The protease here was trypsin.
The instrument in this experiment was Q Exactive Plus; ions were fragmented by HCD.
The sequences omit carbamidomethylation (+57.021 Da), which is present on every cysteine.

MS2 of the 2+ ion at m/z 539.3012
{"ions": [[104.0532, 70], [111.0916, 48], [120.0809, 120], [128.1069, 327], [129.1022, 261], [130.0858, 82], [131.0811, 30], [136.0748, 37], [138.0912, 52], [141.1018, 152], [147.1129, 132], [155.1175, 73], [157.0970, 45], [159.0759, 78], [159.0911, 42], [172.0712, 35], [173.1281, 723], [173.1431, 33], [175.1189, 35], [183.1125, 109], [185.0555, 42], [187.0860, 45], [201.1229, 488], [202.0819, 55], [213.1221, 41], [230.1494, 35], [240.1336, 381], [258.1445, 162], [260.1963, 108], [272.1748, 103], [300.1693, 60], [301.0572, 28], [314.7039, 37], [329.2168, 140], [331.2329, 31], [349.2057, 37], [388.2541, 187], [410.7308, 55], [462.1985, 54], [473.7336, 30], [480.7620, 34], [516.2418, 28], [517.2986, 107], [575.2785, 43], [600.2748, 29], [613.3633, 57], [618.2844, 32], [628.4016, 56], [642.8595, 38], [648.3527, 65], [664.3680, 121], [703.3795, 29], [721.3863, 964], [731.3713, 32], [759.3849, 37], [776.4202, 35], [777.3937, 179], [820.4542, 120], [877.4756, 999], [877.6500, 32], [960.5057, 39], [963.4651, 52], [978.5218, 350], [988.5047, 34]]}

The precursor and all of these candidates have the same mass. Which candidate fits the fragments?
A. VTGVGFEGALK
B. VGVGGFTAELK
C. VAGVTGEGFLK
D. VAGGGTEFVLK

Option A: VTGVGFEGALK. b and y ions with a match: 13 for A, 4 for B, 3 for C and 3 for D.

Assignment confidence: 0.99
Peak assignments: {"120.0809": "imm. F", "129.1022": "y1-18", "130.0858": "y1-17", "131.0811": "int TG-28", "147.1129": "y1", "157.0970": "int GV", "159.0759": "int TG", "173.1281": "a2", "183.1125": "b2-18", "201.1229": "b2", "230.1494": "a3", "240.1336": "b3-18", "258.1445": "b3", "260.1963": "y2", "331.2329": "y3", "388.2541": "y4", "410.7308": "y8^2+", "480.7620": "y10-18^2+", "517.2986": "y5", "664.3680": "y6", "703.3795": "y7-18", "721.3863": "y7", "820.4542": "y8", "877.4756": "y9", "960.5057": "y10-18", "978.5218": "y10"}